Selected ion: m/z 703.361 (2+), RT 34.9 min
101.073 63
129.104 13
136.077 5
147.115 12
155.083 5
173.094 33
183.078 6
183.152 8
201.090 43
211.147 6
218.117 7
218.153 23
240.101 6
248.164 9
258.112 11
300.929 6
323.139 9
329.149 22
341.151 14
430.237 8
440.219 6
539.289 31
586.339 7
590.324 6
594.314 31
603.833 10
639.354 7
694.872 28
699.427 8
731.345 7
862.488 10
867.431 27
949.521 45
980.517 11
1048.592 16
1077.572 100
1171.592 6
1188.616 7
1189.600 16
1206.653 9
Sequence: AEQPLYNQDVTK
ID confidence: 99%
Alternative assignments: none close
Modifications: none
Backbone bonds with an ion: 7 of 11
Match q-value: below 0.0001
Observed mass: 1404.707 Da
Order not shown by the fragments: A1-E2, Y6-N7, Q8-V10
Ion assignments:
101.073 63 Imm-Q
129.104 13 y1-H2O
136.077 5 Imm-Y
147.115 12 y1
155.083 5 unknown
173.094 33 a2
183.078 6 b2-H2O
183.152 8 internal PL-CO
201.090 43 b2
211.147 6 internal PL
218.117 7 unknown
218.153 23 unknown
240.101 6 unknown
248.164 9 y2
258.112 11 unknown
300.929 6 unknown
323.139 9 unknown
329.149 22 b3
341.151 14 unknown
430.237 8 unknown
440.219 6 unknown
539.289 31 b5
586.339 7 unknown
590.324 6 y5
594.314 31 y10-H2O^2
603.833 10 unknown
639.354 7 unknown
694.872 28 unknown
699.427 8 unknown
731.345 7 internal PLYNQD
862.488 10 unknown
867.431 27 y7
949.521 45 unknown
980.517 11 y8
1048.592 16 unknown
1077.572 100 y9
1171.592 6 unknown
1188.616 7 unknown
1189.600 16 unknown
1206.653 9 unknown
Further peaks fit a co-eluting peptide: EAGTVSYLRPDAK, 2+, precursor 703.88. Ions: y2 218.15, b3 258.11, y4 430.24, y5 586.34, y6 699.43, y7 862.49, y8 949.52, y9 1048.59, b11 1189.60

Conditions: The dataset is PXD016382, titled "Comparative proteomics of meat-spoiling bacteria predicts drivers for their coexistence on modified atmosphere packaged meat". The sample: material: bacterial cells; medium: meat simulation medium; time: exponential growth phase. The proteins had been digested by trypsin. The spectra come from Q Exactive HF-X, and fragmentation was by HCD.